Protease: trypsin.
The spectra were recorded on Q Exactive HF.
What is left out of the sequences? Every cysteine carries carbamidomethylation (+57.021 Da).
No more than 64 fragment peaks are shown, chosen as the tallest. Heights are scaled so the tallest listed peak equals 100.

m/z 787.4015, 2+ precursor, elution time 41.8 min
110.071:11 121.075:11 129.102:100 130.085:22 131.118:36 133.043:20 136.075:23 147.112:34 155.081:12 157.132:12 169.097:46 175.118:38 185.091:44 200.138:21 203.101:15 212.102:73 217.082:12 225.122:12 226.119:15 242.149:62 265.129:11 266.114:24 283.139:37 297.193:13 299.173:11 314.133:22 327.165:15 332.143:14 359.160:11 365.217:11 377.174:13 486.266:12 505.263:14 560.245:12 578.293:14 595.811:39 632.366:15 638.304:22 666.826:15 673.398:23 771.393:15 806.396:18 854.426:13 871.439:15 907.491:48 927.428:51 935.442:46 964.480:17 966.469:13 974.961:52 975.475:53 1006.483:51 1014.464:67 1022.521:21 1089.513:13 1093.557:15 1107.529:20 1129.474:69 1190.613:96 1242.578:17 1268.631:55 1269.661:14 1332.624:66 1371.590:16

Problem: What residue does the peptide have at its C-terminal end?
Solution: K (lysine).

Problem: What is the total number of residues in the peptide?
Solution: 15 residues long.

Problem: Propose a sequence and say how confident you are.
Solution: LQGPATAEEVNGM[Oxidation]LK
P(correct): 0.99
Could also be: nothing close

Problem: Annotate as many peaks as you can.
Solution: 129.102: y1-H2O; 130.085: y1-NH3; 147.112: y1; 225.122: b2-NH3; 226.119: internal GPA; 242.149: b2; 283.139: internal QGP; 299.173: b3; 327.165: internal GPAT; 578.293: y5; 638.304: y12++; 666.826: y13++; 806.396: y7; 935.442: y8; 1006.483: y9; 1089.513: y10-H2O; 1107.529: y10; 1332.624: y13
Looks chimeric with: TTELDSGTYTCVAR, 2+, precursor 787.36. Ions: 175.118: y1; 203.101: b2; 332.143: b3; 927.428: y8; 1014.464: y9; 1242.578: y11